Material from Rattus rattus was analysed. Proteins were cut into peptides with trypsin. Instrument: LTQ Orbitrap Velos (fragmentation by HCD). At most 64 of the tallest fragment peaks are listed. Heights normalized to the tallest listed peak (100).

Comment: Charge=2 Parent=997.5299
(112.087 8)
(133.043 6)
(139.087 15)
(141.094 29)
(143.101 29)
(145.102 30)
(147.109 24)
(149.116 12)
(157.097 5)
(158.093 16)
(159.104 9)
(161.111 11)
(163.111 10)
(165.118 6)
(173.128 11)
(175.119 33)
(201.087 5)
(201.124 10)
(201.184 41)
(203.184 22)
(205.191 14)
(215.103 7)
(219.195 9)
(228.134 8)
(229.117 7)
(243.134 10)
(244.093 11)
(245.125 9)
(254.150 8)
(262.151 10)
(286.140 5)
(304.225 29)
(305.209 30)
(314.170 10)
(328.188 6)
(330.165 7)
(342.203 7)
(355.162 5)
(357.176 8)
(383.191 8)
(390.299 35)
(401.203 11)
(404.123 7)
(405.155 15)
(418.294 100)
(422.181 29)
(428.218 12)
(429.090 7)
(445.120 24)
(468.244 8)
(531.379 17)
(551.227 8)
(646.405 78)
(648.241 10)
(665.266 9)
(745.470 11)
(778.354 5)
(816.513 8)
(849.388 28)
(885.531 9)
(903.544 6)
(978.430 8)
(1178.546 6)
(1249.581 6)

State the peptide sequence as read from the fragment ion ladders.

The neutral mass calculated from the precursor m/z 997.5299 and charge 2+ is 1993.045 Da.

Here is the y series, read from the C-terminus and starting from water plus a proton (19.018):
y1 175.119: +156.101 = R
y2 262.151: +87.032 = S
y3 422.181: +160.030 = C(+57.02)
y4 551.227: +129.046 = E
y5 665.266: +114.039 = N
y6 778.354: +113.088 = L/I
y7 849.388: +71.034 = A
y8 978.430: +129.042 = E
y10 1178.546: +200.116 = a mass that would fit L/I + S, or T + V
y11 1249.581: +71.035 = A
The whole peptide (MH+) lies 744.47 above the last y ion, matching unidentified residues

Starting from a proton (1.007), the b series reads from the N-terminus:
b1 418.294: +417.287 = L/I with the terminal +304.21
b2 531.379: +113.085 = L/I
b3 646.405: +115.026 = D
b4 745.470: +99.065 = V
b5 816.513: +71.043 = A
b6 903.544: +87.031 = S

From b 903.544, y 978.430 and the neutral mass: 113.09 = L/I

Record: peptide [+304.2054]-ILDVASLEALNEC[+57.0215]SR, matched; mass 1993.046 Da, calculated. The masses do not tell L from I, so that choice is not read from the ladders.

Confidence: very strong, 99%
Explained peaks:
* 112.087 = Imm-R-NH3
* 133.043 = Imm-C(cam)
* 158.093 = y1-NH3
* 173.128 = int SL-CO
* 175.119 = y1
* 201.087 = int EA
* 201.124 = int SL
* 215.103 = int DV
* 228.134 = int LN
* 229.117 = int LD
* 243.134 = int LE
* 244.093 = int NE
* 245.125 = y2-NH3
* 262.151 = y2
* 286.140 = int DVA
* 305.209 = cleaved tag
* 314.170 = int LEA
* 328.188 = int LDV
* 330.165 = int SLE
* 357.176 = int LNE
* 390.299 = a1
* 401.203 = int ASLE
* 404.123 = int NEC[+57.0215]
* 405.155 = y3-NH3
* 418.294 = b1
* 422.181 = y3
* 428.218 = int EALN
* 531.379 = b2
* 551.227 = y4
* 646.405 = b3
* 648.241 = y5-NH3
* 665.266 = y5
* 745.470 = b4
* 778.354 = y6
* 816.513 = b5
* 849.388 = y7
* 885.531 = b6-H2O
* 903.544 = b6
* 978.430 = y8
* 1178.546 = y10
* 1249.581 = y11